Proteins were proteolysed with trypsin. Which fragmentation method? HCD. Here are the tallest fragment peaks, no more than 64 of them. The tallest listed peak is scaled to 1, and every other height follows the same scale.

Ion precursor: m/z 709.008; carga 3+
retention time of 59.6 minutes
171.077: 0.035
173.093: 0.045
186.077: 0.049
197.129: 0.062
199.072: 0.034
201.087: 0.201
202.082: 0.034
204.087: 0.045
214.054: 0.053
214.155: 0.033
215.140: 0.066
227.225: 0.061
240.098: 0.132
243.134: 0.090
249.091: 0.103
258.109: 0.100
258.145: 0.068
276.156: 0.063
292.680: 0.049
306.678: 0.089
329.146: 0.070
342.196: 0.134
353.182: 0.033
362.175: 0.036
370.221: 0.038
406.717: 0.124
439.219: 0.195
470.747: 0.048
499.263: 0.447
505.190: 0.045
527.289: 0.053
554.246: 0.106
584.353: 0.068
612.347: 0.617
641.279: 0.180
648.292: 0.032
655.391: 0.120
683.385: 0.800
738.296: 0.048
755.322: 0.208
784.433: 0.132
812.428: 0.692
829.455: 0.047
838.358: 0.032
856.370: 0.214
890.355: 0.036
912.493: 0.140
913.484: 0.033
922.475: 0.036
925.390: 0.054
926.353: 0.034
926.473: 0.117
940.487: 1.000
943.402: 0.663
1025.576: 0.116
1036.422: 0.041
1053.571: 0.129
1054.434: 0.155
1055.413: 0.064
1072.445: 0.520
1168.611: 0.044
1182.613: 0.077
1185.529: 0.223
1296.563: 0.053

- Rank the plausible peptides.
  RVNEIAEQLESTNSDYEK 99%

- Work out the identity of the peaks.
  173.09 = int. AE-CO, 201.09 = int. AE, 202.08 = int. NS, 215.14 = int. EI-CO, 240.10 = int. EQ-H2O, 243.13 = int. EI, 258.11 = int. EQ, 258.15 = y2-H2O, 276.16 = y2, 306.68 = b5^2, 329.15 = int. AEQ, 342.20 = b6^2, 370.22 = b3, 406.72 = b7^2, 439.22 = y3, 470.75 = b8^2, 499.26 = b4, 527.29 = b9^2, 554.25 = y4, 584.35 = a5, 612.35 = b5, 641.28 = y5, 648.29 = y11-H2O^2, 655.39 = a6, 683.39 = b6, 738.30 = y6-NH3, 755.32 = y6, 784.43 = a7, 812.43 = b7, 838.36 = y7-H2O, 856.37 = y7, 912.49 = a8, 922.48 = b8-H2O, 925.39 = y8-H2O, 940.49 = b8, 943.40 = y8, 1025.58 = a9, 1053.57 = b9, 1054.43 = y9-H2O, 1055.41 = y9-NH3, 1072.45 = y9, 1182.61 = b10, 1185.53 = y10, 1296.56 = y11-NH3